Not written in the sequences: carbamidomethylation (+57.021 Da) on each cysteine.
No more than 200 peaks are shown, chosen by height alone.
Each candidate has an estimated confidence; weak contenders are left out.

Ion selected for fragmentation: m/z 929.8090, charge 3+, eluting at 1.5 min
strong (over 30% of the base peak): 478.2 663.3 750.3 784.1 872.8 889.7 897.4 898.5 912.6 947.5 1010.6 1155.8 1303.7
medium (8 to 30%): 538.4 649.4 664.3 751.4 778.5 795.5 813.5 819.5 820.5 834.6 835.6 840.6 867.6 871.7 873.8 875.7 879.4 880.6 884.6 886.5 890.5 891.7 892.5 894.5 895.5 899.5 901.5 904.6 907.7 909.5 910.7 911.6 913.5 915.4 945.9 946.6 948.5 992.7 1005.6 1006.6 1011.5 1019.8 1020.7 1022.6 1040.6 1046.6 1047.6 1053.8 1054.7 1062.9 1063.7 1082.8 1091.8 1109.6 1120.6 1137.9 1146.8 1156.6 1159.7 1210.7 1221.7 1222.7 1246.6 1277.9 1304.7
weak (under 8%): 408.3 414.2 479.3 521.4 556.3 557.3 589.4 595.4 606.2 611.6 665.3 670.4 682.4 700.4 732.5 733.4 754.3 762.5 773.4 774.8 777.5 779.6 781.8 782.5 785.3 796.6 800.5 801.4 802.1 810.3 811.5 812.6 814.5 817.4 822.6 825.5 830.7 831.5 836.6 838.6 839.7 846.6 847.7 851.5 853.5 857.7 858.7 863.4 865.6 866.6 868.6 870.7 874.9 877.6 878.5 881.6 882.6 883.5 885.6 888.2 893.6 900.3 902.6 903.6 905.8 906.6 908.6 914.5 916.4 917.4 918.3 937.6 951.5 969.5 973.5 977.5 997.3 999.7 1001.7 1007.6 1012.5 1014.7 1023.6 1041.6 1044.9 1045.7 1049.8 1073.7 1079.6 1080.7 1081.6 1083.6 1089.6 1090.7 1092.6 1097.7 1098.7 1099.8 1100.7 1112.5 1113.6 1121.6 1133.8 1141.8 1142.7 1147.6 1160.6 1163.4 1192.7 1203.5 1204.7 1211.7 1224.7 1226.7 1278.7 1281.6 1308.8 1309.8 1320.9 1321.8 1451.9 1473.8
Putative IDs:
#1 STLLHLLGGLDTPTSGDVIFSGQPM[+15.9949]SK | near certain
Mods: oxidation on M25; Calculated mass: 2786.4160 Da; Error: -3.9 ppm; Explained intensity: 34%; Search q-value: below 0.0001; Observed mass: 2786.405 Da; Residues the ladder does not order: S1-L7, L10-D11, P13-S15, P24-M25, S26-K27
Fragment ions: 478.2 is y(4), 606.2 is y(5), 663.3 is y(6), 750.3 is y(7), 897.4 is y(8), 1010.6 is y(9), 1109.6 is y(10), 1224.7 is y(11), 1281.6 is y(12), 784.1 is y(15)^2, 834.6 is y(16)^2, 778.5 is b(7), 892.5 is b(9), 1120.6 is b(11), 1221.7 is b(12), 889.7 is b(18)^2, 945.9 is b(19)^2, 1019.8 is b(20)^2, 1091.8 is b(22)^2, 1155.8 is b(23)^2, 1277.9 is b(25)^2, 879.4 is y(8)-18, 880.6 is b(18)-18^2, 1005.6 is b(10) or y(20)^2, 479.3 is y(4) M+1, 664.3 is y(6) M+1, 751.4 is y(7) M+1, 779.6 is b(7) M+1, 893.6 is b(9) M+1, 898.5 is y(8) M+1, 1011.5 is y(9) M+1, 1121.6 is b(11) M+1, 1222.7 is b(12) M+1

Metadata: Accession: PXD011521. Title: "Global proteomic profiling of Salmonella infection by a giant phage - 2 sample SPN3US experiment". The study profiles the proteome of Salmonella enterica serovar Typhimurium cells infected with the giant phage SPN3US. It compares them with an uninfected culture at 20 minutes post infection. Each sample's gel lane was cut into six slices that were analysed separately. Proteins were cut into peptides with trypsin. The spectra were recorded on LTQ Orbitrap Velos. The fragment scans are low resolution (about ±0.5 m/z).